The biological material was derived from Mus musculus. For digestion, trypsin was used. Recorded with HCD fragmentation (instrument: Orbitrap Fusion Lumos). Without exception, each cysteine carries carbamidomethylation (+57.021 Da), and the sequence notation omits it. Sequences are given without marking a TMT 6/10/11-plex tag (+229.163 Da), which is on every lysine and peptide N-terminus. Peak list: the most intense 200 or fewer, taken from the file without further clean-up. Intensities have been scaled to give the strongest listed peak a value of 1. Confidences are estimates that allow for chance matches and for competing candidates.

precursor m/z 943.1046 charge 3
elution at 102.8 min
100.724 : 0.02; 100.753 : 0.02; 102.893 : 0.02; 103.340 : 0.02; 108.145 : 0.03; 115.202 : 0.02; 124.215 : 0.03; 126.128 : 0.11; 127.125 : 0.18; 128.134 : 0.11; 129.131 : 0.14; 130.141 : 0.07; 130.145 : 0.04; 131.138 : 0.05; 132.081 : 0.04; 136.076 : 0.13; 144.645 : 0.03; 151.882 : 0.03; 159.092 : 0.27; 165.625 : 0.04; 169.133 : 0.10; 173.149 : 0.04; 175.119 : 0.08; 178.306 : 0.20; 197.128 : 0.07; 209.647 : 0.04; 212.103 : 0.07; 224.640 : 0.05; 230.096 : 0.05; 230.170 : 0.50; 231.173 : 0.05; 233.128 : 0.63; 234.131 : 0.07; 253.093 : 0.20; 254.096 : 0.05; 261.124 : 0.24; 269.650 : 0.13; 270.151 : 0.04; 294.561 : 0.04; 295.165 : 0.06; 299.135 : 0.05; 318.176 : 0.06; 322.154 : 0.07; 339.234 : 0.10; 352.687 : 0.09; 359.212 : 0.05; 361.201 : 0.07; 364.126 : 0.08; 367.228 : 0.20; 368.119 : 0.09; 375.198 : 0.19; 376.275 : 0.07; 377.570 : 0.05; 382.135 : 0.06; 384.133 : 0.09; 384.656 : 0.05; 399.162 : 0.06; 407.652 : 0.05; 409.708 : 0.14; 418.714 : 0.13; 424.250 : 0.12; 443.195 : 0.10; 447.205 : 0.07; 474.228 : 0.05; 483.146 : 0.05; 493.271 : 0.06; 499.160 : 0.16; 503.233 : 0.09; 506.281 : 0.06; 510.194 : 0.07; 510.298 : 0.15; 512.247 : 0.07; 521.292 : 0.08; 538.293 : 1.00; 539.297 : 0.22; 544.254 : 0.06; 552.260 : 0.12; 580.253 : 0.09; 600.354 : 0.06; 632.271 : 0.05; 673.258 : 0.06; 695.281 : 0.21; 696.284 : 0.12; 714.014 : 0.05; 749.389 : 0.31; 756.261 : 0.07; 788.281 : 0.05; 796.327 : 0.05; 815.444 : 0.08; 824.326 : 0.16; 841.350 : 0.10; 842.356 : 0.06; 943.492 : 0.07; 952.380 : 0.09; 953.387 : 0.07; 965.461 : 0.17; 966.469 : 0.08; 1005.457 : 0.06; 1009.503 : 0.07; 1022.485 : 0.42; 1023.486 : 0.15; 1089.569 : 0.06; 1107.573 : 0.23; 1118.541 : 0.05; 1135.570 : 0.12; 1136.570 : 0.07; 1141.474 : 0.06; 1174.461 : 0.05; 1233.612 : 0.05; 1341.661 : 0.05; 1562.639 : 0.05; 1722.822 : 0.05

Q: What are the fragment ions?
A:
| m/z | ion |
|---|---|
| 295.165 | y2 +YL |
| 367.228 | b1 +H |
| 424.250 | b2 +G |
| 538.293 | b3 +N |
| 269.650 | b3++ |
| 318.176 | b4++ +P |
| 749.389 | b5 +N |
| 375.198 | b5++ |
| 418.714 | b6++ +S |
| 965.461 | b7 +E |
| 1022.485 | b8 +G |
| 1135.570 | b9 +L |
| 409.708 | b6-H2O++ |
| 474.228 | b7-H2O++ |
| 1005.457 | b8-NH3 |
| 503.233 | b8-NH3++ |
| 1118.541 | b9-NH3 |
| 339.234 | a1 |
| 510.298 | a3 |
| 1107.573 | a9 |
| 299.135 | internal PNS |
| 364.126 | internal HDE-H2O |
| 368.119 | internal DHD |
| 382.135 | internal HDE |
| 384.133 | internal MDH |
| 443.195 | internal PVMD |
| 447.205 | internal PYW |
| 499.160 | internal MDHD |
| 510.194 | internal HDEQ |
| 544.254 | internal PYWP |
| 580.253 | internal PVMDH |
| 695.281 | internal PVMDHD |
| 136.076 | Y immonium |
| 159.092 | W immonium |
| 230.170 | tag ion |
| 126.128 | reporter ion |
| 127.125 | reporter ion |
| 128.134 | reporter ion |
| 129.131 | reporter ion |
| 130.141 | reporter ion |
| 130.145 | reporter ion |
| 131.138 | reporter ion |
| 231.173 | tag ion M+1 |
| 270.151 | b3++ M+1 |
| 539.297 | b3 M+1 |
| 696.284 | internal PVMDHD M+1 |
| 966.469 | b7 M+1 |
| 1023.486 | b8 M+1 |
| 1136.570 | b9 M+1 |

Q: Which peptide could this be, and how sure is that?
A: HGNPNSEGLPYWPVMDHDEQYL (high, 99%)